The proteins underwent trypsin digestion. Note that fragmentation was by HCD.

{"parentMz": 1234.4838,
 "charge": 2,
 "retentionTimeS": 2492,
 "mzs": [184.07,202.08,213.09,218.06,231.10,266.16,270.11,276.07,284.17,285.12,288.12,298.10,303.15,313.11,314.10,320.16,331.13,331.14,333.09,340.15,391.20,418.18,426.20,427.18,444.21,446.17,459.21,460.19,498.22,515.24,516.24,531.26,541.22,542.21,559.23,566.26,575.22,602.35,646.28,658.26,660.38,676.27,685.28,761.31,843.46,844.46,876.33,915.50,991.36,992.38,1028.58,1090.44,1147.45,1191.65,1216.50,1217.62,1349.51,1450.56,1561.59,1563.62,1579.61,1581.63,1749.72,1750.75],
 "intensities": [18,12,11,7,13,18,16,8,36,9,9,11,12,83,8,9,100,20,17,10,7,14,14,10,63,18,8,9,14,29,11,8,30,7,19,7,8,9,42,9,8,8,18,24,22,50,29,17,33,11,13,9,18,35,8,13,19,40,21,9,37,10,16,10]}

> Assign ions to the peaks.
{"b2-H2O": 184.07, "b2": 202.08, "internal TE-H2O": 213.09, "internal C[+57.0215]G": 218.06, "internal TE": 231.10, "y2-H2O": 266.16, "internal DC[+57.0215]": 276.07, "y2": 284.17, "internal C[+57.0215]H": 298.10, "b3-H2O": 313.11, "b3": 331.13, "internal C[+57.0215]GI": 331.14, "internal DC[+57.0215]G": 333.09, "b4-H2O": 426.20, "b4": 444.21, "internal LDC[+57.0215]G": 446.17, "internal TELD": 459.21, "internal C[+57.0215]GIE": 460.19, "y4": 515.24, "b5-H2O": 541.22, "b5": 559.23, "y5": 646.28, "y6": 761.31, "y7": 876.33, "y8": 991.36, "y10": 1147.45, "y12": 1349.51, "y13": 1450.56, "y14-H2O": 1561.59, "y14": 1579.61, "y16": 1749.72}

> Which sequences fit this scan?
[+43.0058]-GTELDC[+57.0215]GIETDSGVDDDMAC[+57.0215]HK 0.99

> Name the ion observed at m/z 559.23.
m/z 559.23 is assigned as b5, that is, the first 5 residues (GTELD), charge 1+.